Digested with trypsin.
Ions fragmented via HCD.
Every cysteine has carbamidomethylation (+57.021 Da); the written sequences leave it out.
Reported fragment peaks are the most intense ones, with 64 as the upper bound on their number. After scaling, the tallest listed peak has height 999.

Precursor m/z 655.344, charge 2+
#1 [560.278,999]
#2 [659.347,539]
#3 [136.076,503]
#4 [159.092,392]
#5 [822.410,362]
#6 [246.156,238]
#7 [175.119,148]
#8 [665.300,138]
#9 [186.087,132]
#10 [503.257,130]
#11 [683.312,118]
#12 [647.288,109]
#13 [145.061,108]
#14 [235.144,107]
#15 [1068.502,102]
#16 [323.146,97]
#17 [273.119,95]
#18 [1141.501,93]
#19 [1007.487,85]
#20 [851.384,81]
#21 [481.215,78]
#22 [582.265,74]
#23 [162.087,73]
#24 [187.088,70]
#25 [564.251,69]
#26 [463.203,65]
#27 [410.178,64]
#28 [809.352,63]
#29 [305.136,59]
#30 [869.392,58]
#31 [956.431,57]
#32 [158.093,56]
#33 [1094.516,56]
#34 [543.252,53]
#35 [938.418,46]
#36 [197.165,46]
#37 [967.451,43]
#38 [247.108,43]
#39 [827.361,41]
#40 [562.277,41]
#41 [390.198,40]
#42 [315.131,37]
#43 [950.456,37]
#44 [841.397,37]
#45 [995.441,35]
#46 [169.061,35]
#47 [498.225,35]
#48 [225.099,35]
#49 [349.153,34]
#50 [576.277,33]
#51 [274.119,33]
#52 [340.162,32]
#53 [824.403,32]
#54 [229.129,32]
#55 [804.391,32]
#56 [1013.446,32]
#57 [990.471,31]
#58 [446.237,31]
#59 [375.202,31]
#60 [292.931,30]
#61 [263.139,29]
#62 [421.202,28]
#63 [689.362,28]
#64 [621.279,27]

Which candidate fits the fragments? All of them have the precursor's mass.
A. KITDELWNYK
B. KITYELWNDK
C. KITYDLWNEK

Best fit: C
Matches (b and y ions) = 2 for A, 3 for B and 6 for C.

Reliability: 99%
What each peak is: 136.076 -> immonium Y, 159.092 -> immonium W, 390.198 -> y3, 576.277 -> y4, 689.362 -> y5, 804.391 -> y6, 967.451 -> y7, 1068.502 -> y8
Further peaks fit a co-eluting peptide: NAHSATTWSGQYVGGAEAR, charge 3, m/z 654.97; its peaks: 175.119 -> y1, 186.087 -> b2, 246.156 -> y2, 323.146 -> b3, 410.178 -> b4, 446.237 -> y4, 481.215 -> b5, 503.257 -> y5, 560.278 -> y6, 582.265 -> b6, 659.347 -> y7, 683.312 -> b7, 822.410 -> y8, 869.392 -> b8, 1007.487 -> y10, 1013.446 -> b10, 1094.516 -> y11, 1141.501 -> b11